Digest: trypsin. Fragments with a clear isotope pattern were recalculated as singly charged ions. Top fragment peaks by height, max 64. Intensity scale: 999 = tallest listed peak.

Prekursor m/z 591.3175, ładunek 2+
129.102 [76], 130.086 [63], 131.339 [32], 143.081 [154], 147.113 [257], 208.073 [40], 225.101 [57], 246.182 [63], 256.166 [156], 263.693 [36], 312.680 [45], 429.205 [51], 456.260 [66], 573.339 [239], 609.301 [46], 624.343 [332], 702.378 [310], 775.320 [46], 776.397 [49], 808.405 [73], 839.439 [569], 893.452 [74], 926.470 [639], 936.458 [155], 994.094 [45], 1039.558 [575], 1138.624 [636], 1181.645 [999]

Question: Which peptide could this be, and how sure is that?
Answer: [Carbamyl]-VLSHEAGAQVK
Estimated probability: 85%
Other candidates: none

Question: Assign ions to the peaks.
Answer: 129.102 is y1-H2O, 130.086 is y1-NH3, 143.081 is b1, 147.113 is y1, 246.182 is y2, 256.166 is b2, 573.339 is y6, 609.301 is b5, 702.378 is y7, 808.405 is b8, 839.439 is y8, 926.470 is y9, 936.458 is b9, 1039.558 is y10

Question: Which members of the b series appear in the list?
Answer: b1, b2, b5, b8 and b9.

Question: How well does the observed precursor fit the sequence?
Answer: Compared with the calculated m/z (591.3173), the error amounts to +0.3 ppm.

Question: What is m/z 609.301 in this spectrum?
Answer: The ion observed at m/z 609.301 is b5. It represents the first 5 residues (VLSHE), charge 1+.